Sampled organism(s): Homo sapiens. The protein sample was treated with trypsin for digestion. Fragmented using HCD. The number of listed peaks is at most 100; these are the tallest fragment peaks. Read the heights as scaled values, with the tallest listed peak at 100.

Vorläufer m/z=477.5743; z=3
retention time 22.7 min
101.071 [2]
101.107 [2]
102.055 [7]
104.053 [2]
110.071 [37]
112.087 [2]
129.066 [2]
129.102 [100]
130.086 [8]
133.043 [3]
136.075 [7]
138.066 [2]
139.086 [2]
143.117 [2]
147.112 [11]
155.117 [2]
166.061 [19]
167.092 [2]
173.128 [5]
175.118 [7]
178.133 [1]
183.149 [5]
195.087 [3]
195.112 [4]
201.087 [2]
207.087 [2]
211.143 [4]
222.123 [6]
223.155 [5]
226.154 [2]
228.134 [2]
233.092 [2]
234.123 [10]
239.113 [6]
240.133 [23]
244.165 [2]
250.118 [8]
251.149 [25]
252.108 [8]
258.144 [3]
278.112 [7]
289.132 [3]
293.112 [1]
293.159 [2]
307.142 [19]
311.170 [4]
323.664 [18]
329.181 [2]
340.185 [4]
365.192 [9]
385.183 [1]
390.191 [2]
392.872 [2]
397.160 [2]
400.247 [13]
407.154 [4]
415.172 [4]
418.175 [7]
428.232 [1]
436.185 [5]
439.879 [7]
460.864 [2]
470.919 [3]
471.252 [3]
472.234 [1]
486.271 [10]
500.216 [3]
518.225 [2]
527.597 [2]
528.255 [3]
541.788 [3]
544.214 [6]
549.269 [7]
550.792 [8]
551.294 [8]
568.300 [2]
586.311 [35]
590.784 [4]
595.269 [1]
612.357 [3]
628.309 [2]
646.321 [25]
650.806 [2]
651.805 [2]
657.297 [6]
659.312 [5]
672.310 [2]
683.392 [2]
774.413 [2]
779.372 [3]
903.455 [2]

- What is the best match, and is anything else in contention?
  1) IHNYEKPLEC(cam)K (prob. 0.99)

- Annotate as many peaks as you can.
  K immonium (101.107), E immonium (102.055), H immonium (110.071), y(1)-H2O (129.102), y(1)-NH3 (130.086), C(cam) immonium (133.043), Y immonium (136.075), y(1) (147.112), a(2) (223.155), b(2) (251.149), y(2)-H2O (289.132), y(2) (307.142), y(5)²⁺ (323.664), int PLE (340.185), b(3) (365.192), int NYE (407.154), int HNY (415.172), y(3)-H2O (418.175), y(3) (436.185), y(10)³⁺ (439.879), int PLEC(cam) (500.216), b(4) (528.255), int HNYE (544.214), y(4) (549.269), y(9)²⁺ (590.784), y(5)-H2O (628.309), y(5) (646.321), y(10)-NH3²⁺ (650.806), b(5) (657.297), y(10)²⁺ (659.312), y(6) (774.413), y(7) (903.455)